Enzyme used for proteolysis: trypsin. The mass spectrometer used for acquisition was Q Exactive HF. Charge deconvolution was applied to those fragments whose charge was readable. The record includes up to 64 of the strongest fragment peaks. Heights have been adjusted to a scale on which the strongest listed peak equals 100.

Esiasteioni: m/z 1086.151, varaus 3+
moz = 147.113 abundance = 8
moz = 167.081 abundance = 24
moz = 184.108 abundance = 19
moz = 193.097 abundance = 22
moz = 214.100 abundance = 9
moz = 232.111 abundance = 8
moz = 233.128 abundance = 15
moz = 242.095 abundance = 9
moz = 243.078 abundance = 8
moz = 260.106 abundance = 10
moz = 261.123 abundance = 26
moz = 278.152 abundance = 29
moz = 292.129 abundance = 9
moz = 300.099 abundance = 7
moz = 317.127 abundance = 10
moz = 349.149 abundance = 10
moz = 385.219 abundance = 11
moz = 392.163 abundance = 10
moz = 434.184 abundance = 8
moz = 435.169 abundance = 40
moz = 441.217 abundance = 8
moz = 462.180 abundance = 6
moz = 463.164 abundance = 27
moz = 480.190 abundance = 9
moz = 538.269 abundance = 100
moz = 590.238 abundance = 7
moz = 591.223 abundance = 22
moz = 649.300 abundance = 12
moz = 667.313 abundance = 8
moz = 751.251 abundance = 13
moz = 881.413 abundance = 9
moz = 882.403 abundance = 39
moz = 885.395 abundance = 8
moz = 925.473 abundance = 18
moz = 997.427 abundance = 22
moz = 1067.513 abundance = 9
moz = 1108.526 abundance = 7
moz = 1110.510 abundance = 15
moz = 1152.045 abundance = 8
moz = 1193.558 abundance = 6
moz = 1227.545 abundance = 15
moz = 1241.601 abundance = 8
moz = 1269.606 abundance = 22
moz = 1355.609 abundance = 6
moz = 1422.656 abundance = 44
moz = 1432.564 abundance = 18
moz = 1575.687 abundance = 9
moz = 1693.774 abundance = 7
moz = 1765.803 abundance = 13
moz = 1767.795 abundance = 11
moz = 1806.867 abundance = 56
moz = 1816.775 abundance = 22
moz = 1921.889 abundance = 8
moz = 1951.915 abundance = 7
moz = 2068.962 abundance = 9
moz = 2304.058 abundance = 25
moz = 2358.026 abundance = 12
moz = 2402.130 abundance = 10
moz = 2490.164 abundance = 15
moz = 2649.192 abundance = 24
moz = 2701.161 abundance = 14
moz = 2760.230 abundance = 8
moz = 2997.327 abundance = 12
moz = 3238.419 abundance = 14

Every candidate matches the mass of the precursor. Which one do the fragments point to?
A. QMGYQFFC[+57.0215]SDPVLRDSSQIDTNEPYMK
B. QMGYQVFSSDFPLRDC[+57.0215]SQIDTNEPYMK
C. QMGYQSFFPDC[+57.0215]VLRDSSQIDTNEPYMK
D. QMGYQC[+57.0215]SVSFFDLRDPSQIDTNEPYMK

The answer is QMGYQC[+57.0215]SVSFFDLRDPSQIDTNEPYMK, option D. b and y ions that find a matching peak: 13 for A, 13 for B, 13 for C and 21 for D.

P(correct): 99%
Explained peaks: 147.11: y1, 232.11: a2, 242.10: b2-H2O, 243.08: b2-NH3, 260.11: b2, 261.12: y2-NH3, 278.15: y2, 292.13: int(YQ), 300.10: b3-NH3, 317.13: b3, 349.15: int(GYQ), 385.22: int(DLR), 392.16: int(PYM), 441.22: y3, 462.18: b4-H2O, 463.16: b4-NH3, 480.19: b4, 538.27: y4, 590.24: b5-H2O, 591.22: b5-NH3, 649.30: y5-H2O, 667.31: y5, 751.25: b6-NH3, 882.40: y7, 997.43: y8, 1108.53: y18 2+, 1110.51: y9, 1152.05: y19 2+, 1422.66: y12, 1432.56: b12-H2O, 1693.77: y14, 1806.87: y15, 1816.78: b15-H2O, 1921.89: y16, 2068.96: y17, 2358.03: b20-NH3, 2402.13: y20, 2649.19: y22, 2701.16: b23-H2O, 2760.23: y23-NH3, 2997.33: y25